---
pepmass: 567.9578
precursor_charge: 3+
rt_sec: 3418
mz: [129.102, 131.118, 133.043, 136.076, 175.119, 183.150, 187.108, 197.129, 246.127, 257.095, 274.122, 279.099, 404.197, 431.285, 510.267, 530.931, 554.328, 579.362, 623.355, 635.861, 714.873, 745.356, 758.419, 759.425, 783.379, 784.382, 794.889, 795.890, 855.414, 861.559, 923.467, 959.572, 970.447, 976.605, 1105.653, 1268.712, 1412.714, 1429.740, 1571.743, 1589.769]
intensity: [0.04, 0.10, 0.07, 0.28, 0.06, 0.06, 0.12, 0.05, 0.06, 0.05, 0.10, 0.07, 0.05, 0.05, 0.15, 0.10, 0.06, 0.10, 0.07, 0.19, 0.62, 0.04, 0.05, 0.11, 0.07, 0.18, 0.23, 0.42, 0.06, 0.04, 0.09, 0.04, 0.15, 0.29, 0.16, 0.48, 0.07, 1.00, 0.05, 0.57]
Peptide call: IC[Carbamidomethyl]C[Carbamidomethyl]YEAGIRPPIPR
P(correct): 0.99
Alternatives: none in contention
Chemical formula: C74H120N22O20S2 | Calculated mass: 1700.8491 Da | Mass error: +1.5 ppm | Share of listed intensity explained: 39% | Taxon: Drosophila melanogaster
Ions assigned:
* 133.043 = immonium C(cam)
* 136.076 = immonium Y
* 175.119 = y1
* 246.127 = a2
* 274.122 = b2
* 579.362 = y5
* 714.873 = y12(2+)
* 794.889 = y13(2+)
* 959.572 = y9-NH3
* 976.605 = y9
* 1105.653 = y10
* 1268.712 = y11
* 1571.743 = y13-NH3

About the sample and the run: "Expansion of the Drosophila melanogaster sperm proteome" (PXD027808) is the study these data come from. The sample material stems from Drosophila melanogaster. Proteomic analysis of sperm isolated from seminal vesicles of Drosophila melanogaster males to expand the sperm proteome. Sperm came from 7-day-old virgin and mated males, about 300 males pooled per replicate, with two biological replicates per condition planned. Conditions of this sample: strain: w1118; material: sperm from seminal vesicles; time: 7 days old; medium: cornmeal medium. Enzyme: trypsin. Measurements were performed with Q Exactive as the instrument.